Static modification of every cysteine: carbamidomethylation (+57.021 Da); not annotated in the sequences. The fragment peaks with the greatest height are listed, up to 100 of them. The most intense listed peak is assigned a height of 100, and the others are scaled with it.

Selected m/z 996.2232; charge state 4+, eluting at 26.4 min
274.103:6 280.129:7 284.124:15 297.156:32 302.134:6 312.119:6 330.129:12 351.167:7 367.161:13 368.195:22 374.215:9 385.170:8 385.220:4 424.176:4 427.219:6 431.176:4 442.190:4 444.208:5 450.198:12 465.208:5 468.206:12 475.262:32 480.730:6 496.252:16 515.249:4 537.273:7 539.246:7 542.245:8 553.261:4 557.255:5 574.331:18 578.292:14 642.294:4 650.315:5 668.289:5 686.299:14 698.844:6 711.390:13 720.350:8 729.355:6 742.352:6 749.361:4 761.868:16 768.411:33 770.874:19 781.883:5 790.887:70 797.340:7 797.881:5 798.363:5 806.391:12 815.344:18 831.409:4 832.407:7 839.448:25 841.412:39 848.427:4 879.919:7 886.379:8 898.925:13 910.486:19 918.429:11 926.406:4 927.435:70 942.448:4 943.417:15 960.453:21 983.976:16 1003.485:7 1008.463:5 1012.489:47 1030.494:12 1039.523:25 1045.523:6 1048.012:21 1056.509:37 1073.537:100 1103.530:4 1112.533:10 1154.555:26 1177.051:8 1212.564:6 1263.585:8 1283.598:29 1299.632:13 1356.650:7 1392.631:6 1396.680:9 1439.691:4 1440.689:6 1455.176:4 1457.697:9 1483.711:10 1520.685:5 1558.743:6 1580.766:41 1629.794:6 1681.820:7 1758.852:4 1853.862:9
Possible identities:
1. (+26)-QAAAQPHTEIPEGTTAEEAGIGDTPSLEDEAAGHVTQAR (0.85)
2. something unlisted (0.15)
Mods: an acetaldehyde adduct on the N-terminus | Precursor error: +0.3 ppm | Explained intensity: 83% | Backbone bonds with an ion: 31 of 38 | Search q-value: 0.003 | Source protein: Isoform Tau-C of Microtubule-associated protein tau (MAPT, P10636-5) | Taxon: Homo sapiens | Measured neutral mass: 3980.864 Da
Fragment matches: 274.103 internal GDT, 280.129 b3-NH3, 284.124 internal PEG, 297.156 b3, 302.134 internal TAE, 312.119 internal AEE-H2O, 330.129 internal AEE, 351.167 b4-NH3, 368.195 b4, 374.215 y3, 385.170 internal PEGT, 427.219 internal PSLE, 431.176 internal TAEE, 465.208 internal PHTE, 475.262 y4, 480.730 b9^2, 496.252 b5, 537.273 b10^2, 542.245 internal PSLED, 557.255 internal PEGTTA, 574.331 y5, 578.292 internal PHTEI, 650.315 b12^2, 698.844 y13^2, 711.390 y6, 720.350 b14-H2O^2, 729.355 b14^2, 768.411 y7, 770.874 b15-H2O^2, 781.883 y15-H2O^2, 790.887 y15^2, 806.391 b16-H2O^2, 831.409 b8, 832.407 y16-H2O^2, 839.448 y8, 841.412 y16^2, 879.919 b17^2, 898.925 y17^2, 910.486 y9, 918.429 y18-H2O^2, 927.435 y18^2, 942.448 b9-H2O, 960.453 b9, 983.976 y19^2, 1003.485 y20-H2O^2, 1008.463 b20^2, 1012.489 y20^2, 1039.523 y10, 1048.012 y21^2, 1056.509 b10-NH3, 1073.537 b10, 1103.530 y22-H2O^2, 1112.533 y22^2, 1154.555 y11, 1177.051 y23^2, 1212.564 y24^2, 1283.598 y12, 1299.632 b12, 1356.650 b13, 1396.680 y13, 1439.691 b14-H2O, 1440.689 b14-H2O M+1, 1455.176 y29^2, 1457.697 b14, 1483.711 y14, 1558.743 b15, 1580.766 y15, 1629.794 b16, 1681.820 y16, 1853.862 y18

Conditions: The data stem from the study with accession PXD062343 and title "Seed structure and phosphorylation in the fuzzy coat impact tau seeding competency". The biological source of the sample is Homo sapiens. Conditions of this sample: treatment: SAPK4 (MAPK13) kinase. Proteins were subjected to digestion with trypsin. Instrument and fragmentation method: Orbitrap Exploris 480, HCD.